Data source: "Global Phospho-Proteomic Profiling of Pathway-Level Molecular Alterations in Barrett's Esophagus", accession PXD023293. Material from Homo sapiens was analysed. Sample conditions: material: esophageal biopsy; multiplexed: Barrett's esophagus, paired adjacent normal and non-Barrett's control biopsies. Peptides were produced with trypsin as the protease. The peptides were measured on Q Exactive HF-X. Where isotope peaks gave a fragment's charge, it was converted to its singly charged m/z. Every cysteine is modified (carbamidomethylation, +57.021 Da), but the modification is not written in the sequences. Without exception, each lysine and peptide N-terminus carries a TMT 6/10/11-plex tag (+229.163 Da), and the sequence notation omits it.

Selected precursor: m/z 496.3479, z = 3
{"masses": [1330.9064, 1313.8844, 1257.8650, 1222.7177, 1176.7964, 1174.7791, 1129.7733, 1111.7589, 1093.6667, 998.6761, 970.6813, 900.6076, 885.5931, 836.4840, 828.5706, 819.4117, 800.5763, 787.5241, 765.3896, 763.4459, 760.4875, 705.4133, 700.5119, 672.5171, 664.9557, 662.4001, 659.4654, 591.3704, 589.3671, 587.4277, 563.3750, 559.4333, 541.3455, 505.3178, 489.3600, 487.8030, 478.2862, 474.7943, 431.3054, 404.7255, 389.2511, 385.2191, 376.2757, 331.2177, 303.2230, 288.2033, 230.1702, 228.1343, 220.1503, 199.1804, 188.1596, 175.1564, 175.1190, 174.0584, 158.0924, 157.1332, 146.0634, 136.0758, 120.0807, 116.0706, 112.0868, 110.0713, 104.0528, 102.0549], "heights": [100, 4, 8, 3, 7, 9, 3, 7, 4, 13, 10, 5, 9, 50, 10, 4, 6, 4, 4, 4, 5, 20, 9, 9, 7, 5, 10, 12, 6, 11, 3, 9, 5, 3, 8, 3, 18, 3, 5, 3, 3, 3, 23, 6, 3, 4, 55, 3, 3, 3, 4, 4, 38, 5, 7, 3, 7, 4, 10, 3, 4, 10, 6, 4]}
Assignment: KLQGLLK
Confidence: 90%
Alternatives: KIQGLLK 10%
Modified residues: only the fixed ones; Precursor mass error: +0.2 ppm; Intensity explained: 31%; Cleavages seen: 6 of 6; Observed mass: 1486.022 Da
Explained peaks (best match): tag ion at 230.1702, y1+ at 376.2757, y2+ at 489.3600, a1+ at 559.4333, b1+ at 587.4277, y4+ at 659.4654, a2+ at 672.5171, b2+ at 700.5119, y5+ at 787.5241, a3+ at 800.5763, b3+ at 828.5706, b4+ at 885.5931, y6+ at 900.6076, a5+ at 970.6813, b5+ at 998.6761, b6+ at 1111.7589